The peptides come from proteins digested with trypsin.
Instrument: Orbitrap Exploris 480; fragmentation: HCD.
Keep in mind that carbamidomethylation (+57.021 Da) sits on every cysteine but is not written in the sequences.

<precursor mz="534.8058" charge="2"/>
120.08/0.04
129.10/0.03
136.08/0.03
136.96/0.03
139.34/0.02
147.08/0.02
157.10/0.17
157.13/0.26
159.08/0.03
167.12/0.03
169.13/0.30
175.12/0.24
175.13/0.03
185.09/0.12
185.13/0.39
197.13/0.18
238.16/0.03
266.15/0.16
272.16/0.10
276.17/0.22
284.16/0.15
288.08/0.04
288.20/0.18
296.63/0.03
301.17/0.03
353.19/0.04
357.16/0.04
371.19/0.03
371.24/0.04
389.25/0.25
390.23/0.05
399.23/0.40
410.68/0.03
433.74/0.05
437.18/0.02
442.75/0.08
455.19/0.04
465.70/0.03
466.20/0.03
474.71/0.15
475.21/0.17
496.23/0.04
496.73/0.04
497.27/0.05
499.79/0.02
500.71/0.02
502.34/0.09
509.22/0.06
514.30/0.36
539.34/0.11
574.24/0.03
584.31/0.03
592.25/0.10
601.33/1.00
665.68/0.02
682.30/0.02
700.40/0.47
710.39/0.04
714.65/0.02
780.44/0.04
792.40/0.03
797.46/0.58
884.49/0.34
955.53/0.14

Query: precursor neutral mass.
1067.597 Da. Working: subtract the proton mass 1.00728 from the m/z, then multiply by 2.

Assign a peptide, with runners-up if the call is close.
LASPVSPELR (0.99)

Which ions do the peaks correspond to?
601.33 [y5], 797.46 [y7], 700.40 [y6], 399.23 [y7^2+], 185.13 [b2], 514.30 [y4], 884.49 [y8], 169.13 [internal-PV-CO], 157.13 [a2], 175.12 [y1], 197.13 [internal-PV], 288.20 [y2], 157.10 [internal-SP-CO], 266.15 [internal-SPV-H2O], 284.16 [internal-SPV], 955.53 [y9], 185.09 [internal-SP], 272.16 [b3], 442.75 [y8^2+], 433.74 [y8-H2O^2+], 497.27 [y4-NH3], 390.23 [y7-H2O^2+], 780.44 [y7-NH3], 371.19 [internal-SPVS], 301.17 [y5^2+], 584.31 [y5-NH3], 159.08 [internal-AS], 167.12 [b2-H2O]

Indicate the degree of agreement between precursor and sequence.
From the calculated m/z, 534.8060, an error of -0.4 ppm follows.

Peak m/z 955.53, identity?
m/z: 955.53 | Ion: y9 | Description: the last 9 residues (ASPVSPELR), charge 1+

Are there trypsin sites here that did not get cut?
Zero.

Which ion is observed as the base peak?
m/z 601.33 corresponds to y5, i.e. the last 5 residues (SPELR), charge 1+.